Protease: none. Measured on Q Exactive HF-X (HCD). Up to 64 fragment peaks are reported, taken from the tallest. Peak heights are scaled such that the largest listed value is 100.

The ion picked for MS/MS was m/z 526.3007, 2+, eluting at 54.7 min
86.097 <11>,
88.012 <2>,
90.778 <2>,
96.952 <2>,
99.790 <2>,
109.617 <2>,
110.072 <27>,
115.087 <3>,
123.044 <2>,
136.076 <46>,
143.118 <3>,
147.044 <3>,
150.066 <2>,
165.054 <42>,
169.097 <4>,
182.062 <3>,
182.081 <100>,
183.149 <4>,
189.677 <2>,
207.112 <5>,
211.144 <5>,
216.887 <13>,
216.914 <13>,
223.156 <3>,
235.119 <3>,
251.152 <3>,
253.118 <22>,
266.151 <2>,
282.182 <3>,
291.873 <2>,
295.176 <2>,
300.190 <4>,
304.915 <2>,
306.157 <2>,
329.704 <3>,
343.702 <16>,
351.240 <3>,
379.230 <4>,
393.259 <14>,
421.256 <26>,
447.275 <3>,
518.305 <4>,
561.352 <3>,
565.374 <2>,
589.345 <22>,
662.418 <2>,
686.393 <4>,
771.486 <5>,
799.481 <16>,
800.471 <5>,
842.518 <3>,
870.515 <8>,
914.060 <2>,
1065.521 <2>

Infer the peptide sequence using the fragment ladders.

A precursor at m/z 526.3007 with charge 2+ means a neutral mass of 1050.587 Da.

Series: b; read from: N-terminus; start: a proton (1.007):
b ion 421.256: +420.249 = a stretch that the mass alone does not identify
b ion 518.305: +97.049 = P
b ion 589.345: +71.040 = A
b ion 686.393: +97.048 = P
b ion 799.481: +113.088 = L/I
b ion 870.515: +71.034 = A
The gap from the last b ion to the whole peptide (MH+, less water) is 163.07, which corresponds to Y

Sequence with mass gaps: {420.249}PAPLAY. Each L may be isoleucine.

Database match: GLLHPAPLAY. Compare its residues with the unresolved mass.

GLLH accounts for the 420.249 gap (calc. 420.249).
Whole peptide: calculated 1050.586 Da, measured 1050.587.

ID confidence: 0.99
Fragment ions:
182.08 y1
136.08 imm. Y
110.07 imm. H
421.26 b4
253.12 y2
589.35 b6
799.48 b8
343.70 b7++
393.26 a4
86.10 imm. L/I
870.52 b9
211.14 int PL
771.49 a8
183.15 int PL-CO
379.23 int PAPL
686.39 b7
518.31 b5
169.10 int PA
235.12 int HP
842.52 a9
251.15 int LH
561.35 a6
282.18 int APL
223.16 int LH-CO
143.12 a2
306.16 int HPA
266.15 int PAP
295.18 b6++